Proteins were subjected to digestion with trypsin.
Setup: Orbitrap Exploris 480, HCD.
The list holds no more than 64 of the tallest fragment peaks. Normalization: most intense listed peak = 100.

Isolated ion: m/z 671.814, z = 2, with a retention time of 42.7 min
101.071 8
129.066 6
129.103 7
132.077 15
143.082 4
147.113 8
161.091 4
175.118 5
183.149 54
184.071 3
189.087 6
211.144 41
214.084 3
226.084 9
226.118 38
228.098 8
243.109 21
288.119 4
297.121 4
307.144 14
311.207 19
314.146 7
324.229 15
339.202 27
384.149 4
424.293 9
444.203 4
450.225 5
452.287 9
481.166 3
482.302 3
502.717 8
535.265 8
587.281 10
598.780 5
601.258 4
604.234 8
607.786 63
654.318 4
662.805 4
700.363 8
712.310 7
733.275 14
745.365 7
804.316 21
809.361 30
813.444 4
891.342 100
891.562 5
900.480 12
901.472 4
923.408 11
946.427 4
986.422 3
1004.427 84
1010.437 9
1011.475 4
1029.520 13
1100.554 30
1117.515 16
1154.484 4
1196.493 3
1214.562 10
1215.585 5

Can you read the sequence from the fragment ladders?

The 2+ precursor ion, m/z 671.814, has neutral mass 1341.613 Da.

y series, C-terminal end first, starting from the mass of water plus a proton (19.018):
y1 147.113: +128.095 = K
y2 307.144: +160.031 = C(+57.02)
y3 444.203: +137.059 = H
y4 604.234: +160.031 = C(+57.02)
y5 733.275: +129.041 = E
y6 804.316: +71.041 = A
y7 891.342: +87.026 = S
y8 1004.427: +113.085 = L/I
y9 1117.515: +113.088 = L/I
y10 1214.562: +97.047 = P
Intact peptide (MH+) less the final y ion: 128.06 = a gap that fits Q, or A + G (order open)

Reading the b ions from the N-terminus, with a proton (1.007) as the start:
b? 129.066: +128.059 = a gap that fits Q, or A + G (order open)
b? 226.118: +97.052 = P
b? 339.202: +113.084 = L/I
b? 452.287: +113.085 = L/I

That gives [128.059 Da]PLLSAEC[Carbamidomethyl]HC[Carbamidomethyl]K; these steps do not settle the rest. L = Leu or Ile.

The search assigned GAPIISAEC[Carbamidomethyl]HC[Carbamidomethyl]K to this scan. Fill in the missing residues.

GA weighs 128.059, for the gap of 128.059.
Peptide mass: 1341.617 Da (calculated).

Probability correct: 0.99
Annotated peaks: y7+ 891.342; y8+ 1004.427; y10++ 607.786; internal PI-CO 183.149; internal PI 211.144; b3+ 226.118; b4+ 339.202; y6+ 804.316; a4+ 311.207; y9+ 1117.515; internal PII 324.229; y2+ 307.144; y5+ 733.275; y10+ 1214.562; a5+ 424.293; b5+ 452.287; y4+ 604.234; a2+ 101.071; y1+ 147.113; y8++ 502.717; y1-H2O+ 129.103; b2+ 129.066; y10-H2O++ 598.780; internal SAE 288.119; precursor-H2O++ 662.805; y3+ 444.203; y8-H2O+ 986.422
Likely co-fragmented peptide: NQAESLIHSSEK (2+), giving b2+ 243.109; b3+ 314.146; y5+ 587.281; y6+ 700.363; y7+ 813.444; y8+ 900.480; y9+ 1029.520; y10+ 1100.554